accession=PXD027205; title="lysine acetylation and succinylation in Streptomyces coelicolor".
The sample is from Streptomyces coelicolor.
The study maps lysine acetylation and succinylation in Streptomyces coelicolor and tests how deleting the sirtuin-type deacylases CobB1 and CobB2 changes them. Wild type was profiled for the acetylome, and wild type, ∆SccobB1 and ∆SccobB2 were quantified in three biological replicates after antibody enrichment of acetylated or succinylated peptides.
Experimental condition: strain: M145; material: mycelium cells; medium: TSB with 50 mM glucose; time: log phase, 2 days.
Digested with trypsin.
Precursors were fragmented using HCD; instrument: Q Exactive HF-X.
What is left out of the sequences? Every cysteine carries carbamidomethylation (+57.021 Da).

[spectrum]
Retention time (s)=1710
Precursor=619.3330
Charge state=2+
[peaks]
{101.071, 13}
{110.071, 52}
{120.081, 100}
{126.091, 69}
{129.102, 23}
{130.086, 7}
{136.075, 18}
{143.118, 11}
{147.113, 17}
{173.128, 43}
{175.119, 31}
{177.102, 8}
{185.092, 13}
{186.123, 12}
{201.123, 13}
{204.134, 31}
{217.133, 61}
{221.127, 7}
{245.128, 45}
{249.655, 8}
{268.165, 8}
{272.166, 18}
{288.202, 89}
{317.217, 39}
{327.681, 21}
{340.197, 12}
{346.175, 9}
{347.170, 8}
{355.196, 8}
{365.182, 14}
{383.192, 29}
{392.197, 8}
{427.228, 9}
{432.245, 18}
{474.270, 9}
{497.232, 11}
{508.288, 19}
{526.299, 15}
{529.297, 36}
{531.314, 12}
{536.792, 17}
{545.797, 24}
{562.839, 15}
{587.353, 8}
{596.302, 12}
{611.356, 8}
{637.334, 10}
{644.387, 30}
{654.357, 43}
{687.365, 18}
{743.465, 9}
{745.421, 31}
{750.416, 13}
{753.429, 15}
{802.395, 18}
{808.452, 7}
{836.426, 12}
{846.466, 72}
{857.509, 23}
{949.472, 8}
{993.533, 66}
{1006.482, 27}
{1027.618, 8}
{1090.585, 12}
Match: FPFTTK(ac)ADLR
P(correct): 99%
Lower-ranked matches: none
Mods: acetylation on K6; Elemental formula: C58H88N14O16; Theoretical neutral mass: 1236.6503 Da; Precursor mass error: +0.9 ppm; Share of listed intensity explained: 44%; Bonds covered: 7 of 9; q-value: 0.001; Species: Streptomyces coelicolor; Residues the ladder does not order: T5-K6, A7-D8
Assignments: imm F at 120.08, imm K(ac)-NH3 at 126.09, imm K(ac) at 143.12, y1 at 175.12, a2 at 217.13, b2 at 245.13, y2 at 288.20, int. PFT at 346.18, b3 at 392.20, y4 at 474.27, y9-H2O++ at 536.79, y9++ at 545.80, y6 at 745.42, y7 at 846.47, y8 at 993.53, y9 at 1090.59